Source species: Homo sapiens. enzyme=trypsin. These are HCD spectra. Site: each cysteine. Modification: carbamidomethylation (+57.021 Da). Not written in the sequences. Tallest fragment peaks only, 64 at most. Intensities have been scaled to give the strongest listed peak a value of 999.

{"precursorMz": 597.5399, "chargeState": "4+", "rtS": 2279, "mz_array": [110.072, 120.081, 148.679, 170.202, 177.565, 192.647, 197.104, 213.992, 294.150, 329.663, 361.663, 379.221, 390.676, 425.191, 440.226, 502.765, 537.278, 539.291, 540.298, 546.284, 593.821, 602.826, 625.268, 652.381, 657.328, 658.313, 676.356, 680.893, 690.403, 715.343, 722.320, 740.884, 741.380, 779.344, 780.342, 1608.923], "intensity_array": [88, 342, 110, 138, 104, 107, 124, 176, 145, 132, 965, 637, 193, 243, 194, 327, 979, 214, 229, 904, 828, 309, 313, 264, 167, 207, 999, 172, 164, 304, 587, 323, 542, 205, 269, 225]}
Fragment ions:
y2 +M[Oxidation]K: 294.150
y3 +M: 425.191
y5 +AE: 625.268
y6 +P: 722.320
y6++: 361.663
y7 +G: 779.344
b4: 440.226
b5 +V: 539.291
b6 +I: 652.381
b9++ +QSH: 502.765
b10++ +S: 546.284
b11++ +I: 602.826
b12++ +F: 676.356
b13++ +E: 740.884
y6-CH4SO++: 329.663
y7-CH4SO: 715.343
b2-NH3: 197.104
b10-H2O++: 537.278
b11-H2O++: 593.821
imm(H): 110.072
imm(F): 120.081
b13++ M+1: 741.380
Sequence: GRPEVIQSHSIFEQGPAEMM[Oxidation]K
Certainty: 0.85
Competing matches: GRPEVIQSHSIFEQGPAEM[Oxidation]MK (prob. 0.10)
The doubt is over which residue is modified.
Modified residues: oxidation on M20; Chemical formula: C102H163N29O33S2; Mass error: -4.4 ppm; Explained intensity: 76%; Bonds covered: 13 of 20; Species: Homo sapiens; Order taken from the database: G1-E4, Q7-H9, A17-E18, M20-K21